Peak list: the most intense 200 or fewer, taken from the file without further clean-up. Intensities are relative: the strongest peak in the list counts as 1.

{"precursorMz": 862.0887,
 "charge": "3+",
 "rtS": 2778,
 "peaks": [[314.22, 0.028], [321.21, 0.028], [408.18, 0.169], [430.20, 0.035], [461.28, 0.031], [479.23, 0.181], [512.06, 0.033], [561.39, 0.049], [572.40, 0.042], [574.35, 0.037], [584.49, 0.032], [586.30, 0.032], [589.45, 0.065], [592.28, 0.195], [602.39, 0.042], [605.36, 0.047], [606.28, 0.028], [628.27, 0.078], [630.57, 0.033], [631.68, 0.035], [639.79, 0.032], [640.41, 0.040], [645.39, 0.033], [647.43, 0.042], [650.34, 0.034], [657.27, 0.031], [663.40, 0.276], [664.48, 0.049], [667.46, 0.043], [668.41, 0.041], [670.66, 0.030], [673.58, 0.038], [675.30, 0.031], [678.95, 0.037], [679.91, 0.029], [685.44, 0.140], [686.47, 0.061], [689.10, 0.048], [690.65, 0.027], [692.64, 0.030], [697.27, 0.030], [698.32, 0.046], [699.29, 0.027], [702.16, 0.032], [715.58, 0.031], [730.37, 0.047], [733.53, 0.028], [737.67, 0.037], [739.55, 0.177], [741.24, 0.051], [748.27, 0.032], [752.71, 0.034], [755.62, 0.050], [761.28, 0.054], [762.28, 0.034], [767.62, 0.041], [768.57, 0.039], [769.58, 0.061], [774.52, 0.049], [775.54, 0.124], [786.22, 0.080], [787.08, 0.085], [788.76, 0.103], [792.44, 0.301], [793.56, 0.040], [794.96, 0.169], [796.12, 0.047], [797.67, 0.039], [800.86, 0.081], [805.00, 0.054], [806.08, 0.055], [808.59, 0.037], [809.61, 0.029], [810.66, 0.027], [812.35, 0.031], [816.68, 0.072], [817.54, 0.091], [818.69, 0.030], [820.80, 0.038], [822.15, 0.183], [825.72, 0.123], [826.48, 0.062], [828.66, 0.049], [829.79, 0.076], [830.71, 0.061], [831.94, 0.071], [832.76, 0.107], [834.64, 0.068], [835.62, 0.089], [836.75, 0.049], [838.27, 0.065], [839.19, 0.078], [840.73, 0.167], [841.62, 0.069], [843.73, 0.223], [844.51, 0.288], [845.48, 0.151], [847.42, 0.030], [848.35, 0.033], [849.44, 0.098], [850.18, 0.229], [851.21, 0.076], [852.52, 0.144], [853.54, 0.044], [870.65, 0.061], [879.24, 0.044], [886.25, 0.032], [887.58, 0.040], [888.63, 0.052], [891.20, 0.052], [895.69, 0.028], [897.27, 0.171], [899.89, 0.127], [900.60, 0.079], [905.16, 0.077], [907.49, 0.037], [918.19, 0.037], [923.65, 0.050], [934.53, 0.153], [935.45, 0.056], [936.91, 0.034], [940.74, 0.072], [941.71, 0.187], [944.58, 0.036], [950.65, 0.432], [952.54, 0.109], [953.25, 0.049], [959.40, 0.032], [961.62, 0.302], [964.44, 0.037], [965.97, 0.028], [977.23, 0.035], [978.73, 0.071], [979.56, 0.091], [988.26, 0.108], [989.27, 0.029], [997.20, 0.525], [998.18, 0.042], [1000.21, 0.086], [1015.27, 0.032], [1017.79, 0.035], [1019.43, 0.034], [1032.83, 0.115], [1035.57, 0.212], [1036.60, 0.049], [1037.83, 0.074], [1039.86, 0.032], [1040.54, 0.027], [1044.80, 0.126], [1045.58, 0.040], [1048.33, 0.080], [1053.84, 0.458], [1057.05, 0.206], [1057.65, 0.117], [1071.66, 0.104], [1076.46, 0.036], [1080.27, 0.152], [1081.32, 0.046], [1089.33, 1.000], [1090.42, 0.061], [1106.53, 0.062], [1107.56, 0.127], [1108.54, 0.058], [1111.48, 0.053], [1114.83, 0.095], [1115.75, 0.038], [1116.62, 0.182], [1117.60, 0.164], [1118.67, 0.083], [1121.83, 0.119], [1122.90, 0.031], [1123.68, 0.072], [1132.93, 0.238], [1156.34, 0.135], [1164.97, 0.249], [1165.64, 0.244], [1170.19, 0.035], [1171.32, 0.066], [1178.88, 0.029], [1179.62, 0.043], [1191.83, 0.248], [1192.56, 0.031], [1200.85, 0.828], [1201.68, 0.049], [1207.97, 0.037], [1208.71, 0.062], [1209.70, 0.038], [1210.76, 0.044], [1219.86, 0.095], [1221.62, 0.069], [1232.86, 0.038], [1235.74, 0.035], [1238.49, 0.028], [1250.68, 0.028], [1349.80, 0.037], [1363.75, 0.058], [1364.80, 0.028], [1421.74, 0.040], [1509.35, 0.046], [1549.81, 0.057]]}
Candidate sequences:
  AIASENVTTGYKQGETAAEAIASC(pam)K (confidence 99%)
Explained intensity: 47% | Backbone bonds with an ion: 21 of 24 | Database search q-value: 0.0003
Fragment annotation: y2 = 321.21, y3 = 408.18, y4 = 479.23, b6 = 586.30, y5 = 592.28, y6 = 663.40, y6 iso1 = 664.48, b7 = 685.44, b7 iso1 = 686.47, y14++ = 739.55, b15++ = 775.54, y7 = 792.44, y7 iso1 = 793.56, y23+++ = 800.86, y16++ = 849.44, b17-H2O++ = 852.52, b9 = 887.58, b18++ = 897.27, y17++ = 899.89, y9 = 934.53, y9 iso1 = 935.45, b10 = 944.58, y18++ = 950.65, b19-H2O++ = 952.54, b19++ = 961.62, b20-H2O++ = 988.26, b20++ = 997.20, y19++ = 1000.21, y10 = 1035.57, y10 iso1 = 1036.60, b21-H2O++ = 1044.80, b21++ = 1053.84, y20++ = 1057.05, b22-H2O++ = 1080.27, b22++ = 1089.33, b11 = 1107.56, b11 iso1 = 1108.54, y21++ = 1121.83, b23++ = 1132.93, y22++ = 1164.97, y23++ = 1200.85, b24++ = 1219.86, y12 = 1221.62, b12 = 1235.74, b13 = 1363.75, b13 iso1 = 1364.80, b15 = 1549.81

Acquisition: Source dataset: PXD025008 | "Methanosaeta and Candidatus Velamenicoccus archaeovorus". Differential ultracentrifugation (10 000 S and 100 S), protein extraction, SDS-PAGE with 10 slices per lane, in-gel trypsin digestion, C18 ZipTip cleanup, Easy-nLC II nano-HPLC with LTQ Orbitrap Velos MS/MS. Conditions of this sample: run type: fraction series; organism: Methanosaeta and Candidatus Velamenicoccus archaeovorus (enrichment culture); material: cells; medium: methanogenic medium with limonene as carbon source; fraction: gel slice 10. Proteins were subjected to digestion with trypsin. Spectra were acquired by CID fragmentation; the instrument was LTQ Orbitrap Velos. Fragment tolerance: 0.5 m/z.